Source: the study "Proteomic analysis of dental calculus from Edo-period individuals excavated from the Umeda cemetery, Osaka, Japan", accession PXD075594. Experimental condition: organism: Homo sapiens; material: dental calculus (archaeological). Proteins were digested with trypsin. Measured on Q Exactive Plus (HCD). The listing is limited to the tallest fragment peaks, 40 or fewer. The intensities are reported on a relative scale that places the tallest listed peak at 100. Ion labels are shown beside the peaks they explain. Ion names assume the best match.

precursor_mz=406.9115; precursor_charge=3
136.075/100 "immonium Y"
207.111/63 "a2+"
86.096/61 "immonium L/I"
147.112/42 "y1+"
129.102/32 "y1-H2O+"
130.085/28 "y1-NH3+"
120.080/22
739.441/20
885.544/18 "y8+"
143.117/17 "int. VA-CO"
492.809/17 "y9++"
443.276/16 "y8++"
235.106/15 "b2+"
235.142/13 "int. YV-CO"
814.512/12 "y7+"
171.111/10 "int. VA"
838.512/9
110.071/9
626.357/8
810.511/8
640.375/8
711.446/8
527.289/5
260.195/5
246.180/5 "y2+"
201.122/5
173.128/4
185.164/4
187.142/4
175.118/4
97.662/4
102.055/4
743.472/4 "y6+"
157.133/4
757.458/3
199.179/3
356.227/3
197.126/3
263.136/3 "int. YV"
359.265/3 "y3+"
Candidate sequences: {"AYVAALRDLVK": "secure, 99%"}
Mods: none | Chemical formula: C56H95N15O15 | Error: -0.4 ppm | Matched intensity: 76% | Bond coverage: 7 of 10 | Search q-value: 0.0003 | Measured neutral mass: 1217.713 Da